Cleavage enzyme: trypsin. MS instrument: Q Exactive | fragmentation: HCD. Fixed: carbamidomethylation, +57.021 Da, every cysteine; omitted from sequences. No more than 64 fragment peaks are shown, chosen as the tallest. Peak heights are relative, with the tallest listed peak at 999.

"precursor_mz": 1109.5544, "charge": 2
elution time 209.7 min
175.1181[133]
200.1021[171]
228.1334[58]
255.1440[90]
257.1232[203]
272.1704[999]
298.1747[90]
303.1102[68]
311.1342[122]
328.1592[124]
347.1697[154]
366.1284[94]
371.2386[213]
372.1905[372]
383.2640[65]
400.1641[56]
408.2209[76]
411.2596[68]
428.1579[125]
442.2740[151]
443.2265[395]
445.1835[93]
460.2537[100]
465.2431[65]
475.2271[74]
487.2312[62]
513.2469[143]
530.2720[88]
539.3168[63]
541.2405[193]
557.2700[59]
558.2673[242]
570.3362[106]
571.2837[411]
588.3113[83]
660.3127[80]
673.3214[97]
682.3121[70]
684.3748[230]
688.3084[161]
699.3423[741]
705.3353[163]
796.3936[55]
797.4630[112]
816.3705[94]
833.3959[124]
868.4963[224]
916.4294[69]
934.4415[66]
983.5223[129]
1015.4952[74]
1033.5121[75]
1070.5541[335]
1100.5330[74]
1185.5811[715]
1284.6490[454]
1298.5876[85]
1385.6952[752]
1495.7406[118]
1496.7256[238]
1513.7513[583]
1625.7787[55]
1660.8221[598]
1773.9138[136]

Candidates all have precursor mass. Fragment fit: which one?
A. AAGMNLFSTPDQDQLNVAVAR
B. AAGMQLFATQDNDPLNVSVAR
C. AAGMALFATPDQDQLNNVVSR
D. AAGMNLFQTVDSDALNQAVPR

It is D, AAGMNLFQTVDSDALNQAVPR. b and y ions matched in the spectrum: 8 for A, 2 for B, 2 for C and 23 for D.

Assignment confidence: highly likely
Peak annotations:
ion	m/z
y1+	175.1181
y2+	272.1704
y3+	371.2386
y4+	442.2740
y5+	570.3362
y6+	684.3748
y7+	797.4630
y8+	868.4963
y9+	983.5223
y10+	1070.5541
y11+	1185.5811
y12+	1284.6490
y13+	1385.6952
y14+	1513.7513
y15+	1660.8221
y16+	1773.9138
b3+	200.1021
b5+	445.1835
b6+	558.2673
b7+	705.3353
b8+	833.3959
b9+	934.4415
b10+	1033.5121
y2-NH3+	255.1440
y14-H2O+	1495.7406
y14-NH3+	1496.7256
b5-NH3+	428.1579
b6-NH3+	541.2405
b7-NH3+	688.3084
b8-NH3+	816.3705
b9-H2O+	916.4294
b10-H2O+	1015.4952
a6+	530.2720
precursor-H2O++	1100.5330
int. NL	228.1334
int. GMN	303.1102